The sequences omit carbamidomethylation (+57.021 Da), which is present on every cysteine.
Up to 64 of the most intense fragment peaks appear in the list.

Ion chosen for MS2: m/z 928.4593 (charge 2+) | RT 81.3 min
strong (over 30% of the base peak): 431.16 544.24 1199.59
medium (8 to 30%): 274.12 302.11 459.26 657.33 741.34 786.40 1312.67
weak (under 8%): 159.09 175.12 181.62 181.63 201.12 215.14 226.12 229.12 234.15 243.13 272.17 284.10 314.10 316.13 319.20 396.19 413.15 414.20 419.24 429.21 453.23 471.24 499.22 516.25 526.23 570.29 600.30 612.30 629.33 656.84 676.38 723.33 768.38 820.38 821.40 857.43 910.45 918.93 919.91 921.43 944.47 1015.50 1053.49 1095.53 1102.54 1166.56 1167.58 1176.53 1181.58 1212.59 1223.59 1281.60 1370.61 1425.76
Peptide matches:
  DWELLPSASAPTEPQSK [99%]
Mods: none
Theoretical neutral mass: 1854.9000 Da
Share of listed intensity explained: 81%
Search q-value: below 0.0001
Measured neutral mass: 1854.904 Da
Order not fixed by the main ion series: D1-W2, T12-E13, P14-Q15, S16-K17
What each peak is:
immonium W: 159.09
EL-CO internal: 215.14
PQ internal: 226.12
y2: 234.15
EL internal: 243.13
a2: 274.12
b2-H2O: 284.10
b2: 302.11
WE internal: 316.13
b3-H2O: 413.15
PSASA internal: 414.20
WEL internal: 429.21
b3: 431.16
y4: 459.26
a4: 516.25
b4-H2O: 526.23
b4: 544.24
y5-H2O: 570.29
y12++: 600.30
a5: 629.33
y13++: 656.84
b5: 657.33
y7: 786.40
y8: 857.43
y9: 944.47
y10: 1015.50
y11: 1102.54
b11: 1167.58
y12-H2O: 1181.58
y12: 1199.59
y13: 1312.67
y14: 1425.76

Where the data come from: This sample is of Cricetulus griseus origin. Recorded for this sample: strain: CHO-K1GS (non-antibody producing); material: cell pellet; medium: CD FortiCHO with 4 mM L-glutamine; treatment: cycloheximide before harvest; dose: 100 µg/ml for 5 min; time: 96 h (exponential phase). The digest was prepared with trypsin. Instrument: Orbitrap Eclipse (fragmentation by HCD).